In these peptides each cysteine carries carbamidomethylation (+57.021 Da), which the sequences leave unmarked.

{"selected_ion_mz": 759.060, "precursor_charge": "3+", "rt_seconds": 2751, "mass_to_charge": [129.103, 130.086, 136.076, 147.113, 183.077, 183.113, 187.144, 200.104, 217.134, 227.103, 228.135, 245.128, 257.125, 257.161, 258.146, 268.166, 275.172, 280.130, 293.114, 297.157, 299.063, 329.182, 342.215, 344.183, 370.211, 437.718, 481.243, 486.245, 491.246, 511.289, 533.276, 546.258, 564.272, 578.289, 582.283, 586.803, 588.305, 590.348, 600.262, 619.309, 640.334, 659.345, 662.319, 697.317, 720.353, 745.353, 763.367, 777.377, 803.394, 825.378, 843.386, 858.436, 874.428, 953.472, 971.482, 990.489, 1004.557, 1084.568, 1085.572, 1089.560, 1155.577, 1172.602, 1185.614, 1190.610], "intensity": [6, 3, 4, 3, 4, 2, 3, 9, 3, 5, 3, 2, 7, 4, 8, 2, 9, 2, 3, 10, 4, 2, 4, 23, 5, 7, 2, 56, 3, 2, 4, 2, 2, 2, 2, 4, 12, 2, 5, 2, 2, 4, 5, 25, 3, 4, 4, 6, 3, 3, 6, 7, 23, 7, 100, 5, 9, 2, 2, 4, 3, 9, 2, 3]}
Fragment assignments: y1 +K (147.113), y2 +Q (275.172), y4 +TD (491.246), y5 +Q (619.309), y6 +T (720.353), y7 +G (777.377), y8 +P (874.428), y8^2 (437.718), y9 +P (971.482), y9^2 (486.245), y10 +I (1084.568), y11 +T (1185.614), b2 +AQ (200.104), b3 +G (257.125), b4 +L (370.211), b5 +Y (533.276), b6 +E (662.319), b7 +T (763.367), b9 +IN (990.489), b10 +V (1089.560), b11 +T (1190.610), y1-H2O (129.103), y1-NH3 (130.086), y2-H2O (257.161), y2-NH3 (258.146), y9-H2O (953.472), b2-NH3 (183.077), b7-H2O (745.353), b8-H2O (858.436), b11-H2O (1172.602), a4 (342.215), internal IN (228.135), internal YE (293.114), internal TIN (329.182), internal ETI (344.183), internal PPGTQ (481.243), internal PGTQTD (600.262), Imm-Y (136.076), y10 isotope (1085.572)
Candidate: AQGLYETINVTIPPGTQTDQK at M+1
How sure: highly likely, 90%
Next best: none close
Chemical formula: C99H160N26O35; Intensity explained: 76%; Cleavages seen: 17 of 20; From protein: DnaJ homolog subfamily A member 3, mitochondrial (DNAJA3, Q96EY1); Observed mass: 2274.158 Da (M+1 peak); Stretches of unproven order: A1-Q2, I8-N9, T18-D19

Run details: The biological material was derived from Homo sapiens. Protease: trypsin. These are HCD spectra.